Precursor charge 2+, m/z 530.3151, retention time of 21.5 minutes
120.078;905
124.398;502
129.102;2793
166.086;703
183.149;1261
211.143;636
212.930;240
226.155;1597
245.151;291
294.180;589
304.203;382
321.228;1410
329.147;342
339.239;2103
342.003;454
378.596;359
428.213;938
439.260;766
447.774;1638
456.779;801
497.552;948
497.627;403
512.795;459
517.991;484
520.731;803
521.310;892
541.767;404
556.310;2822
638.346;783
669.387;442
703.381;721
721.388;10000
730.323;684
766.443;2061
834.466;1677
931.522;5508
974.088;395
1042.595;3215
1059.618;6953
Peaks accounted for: 120.08 imm(F), 166.09 y1, 183.15 internal PI-CO, 211.14 internal PI, 226.16 b2, 294.18 y2, 321.23 b3-H2O, 339.24 b3, 428.21 internal PKSD, 439.26 b8-NH3^2, 447.77 b8^2, 521.31 precursor-H2O^2, 556.31 internal PKSDK, 638.35 internal PIPKSD, 703.38 y6-H2O, 721.39 y6, 766.44 b7, 834.47 y7, 931.52 y8, 1059.62 precursor
Best hit: KPIPKSDKF
Confidence in the match: 0.99
Modifications: none
Monoisotopic mass: 1058.6124 Da
Mass error: +3.0 ppm
Intensity explained: 75%
Cleavages seen: 5 of 8
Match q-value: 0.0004
Organism: Homo sapiens
Measured neutral mass: 1058.616 Da

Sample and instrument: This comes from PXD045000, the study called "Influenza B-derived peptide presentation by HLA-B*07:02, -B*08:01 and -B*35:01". The specimen is from Homo sapiens. Sample details: strain: C1R.B*35:01; material: B-lymphoblastoid cells; genotype: transfected with HLA-B*35:01; treatment: uninfected; extract: HLA class I peptides immunopurified with W6/32 antibody; fraction: pool 9. Prep note: protease digestion skipped. Mass spectrometer used: Q Exactive.